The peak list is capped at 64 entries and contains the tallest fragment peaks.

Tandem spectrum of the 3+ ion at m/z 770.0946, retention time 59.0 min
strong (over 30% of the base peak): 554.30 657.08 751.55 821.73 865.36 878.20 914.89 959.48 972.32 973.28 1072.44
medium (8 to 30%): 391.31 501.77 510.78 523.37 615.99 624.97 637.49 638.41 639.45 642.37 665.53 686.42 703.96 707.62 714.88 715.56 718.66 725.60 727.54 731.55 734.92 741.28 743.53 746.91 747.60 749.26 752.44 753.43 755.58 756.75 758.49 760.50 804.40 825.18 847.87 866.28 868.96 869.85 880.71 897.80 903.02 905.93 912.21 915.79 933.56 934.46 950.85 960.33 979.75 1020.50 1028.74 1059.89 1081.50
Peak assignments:
391.31  y3
554.30  y4
979.75  y8
501.77  b9^2
615.99  b11^2
665.53  b12^2
714.88  b13^2
821.73  b15^2
878.20  b16^2
959.48  b17^2
1081.50  b19^2
Match: INEHGIQPIDLVVVNLYPFK
Posterior probability: 75%
Neutral mass: 2307.262 Da

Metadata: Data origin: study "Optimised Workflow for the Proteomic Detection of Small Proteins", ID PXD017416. The sample derives from Bacillus subtilis subsp. subtilis str. 168. Conditions of this sample: strain: 168 trp+; material: cells (intracellular proteins); extract: Lys-C digest; method: LTQ Orbitrap Elite, CID. Fragmentation | CID. Fragment masses are of low resolution, good to about 0.5 m/z.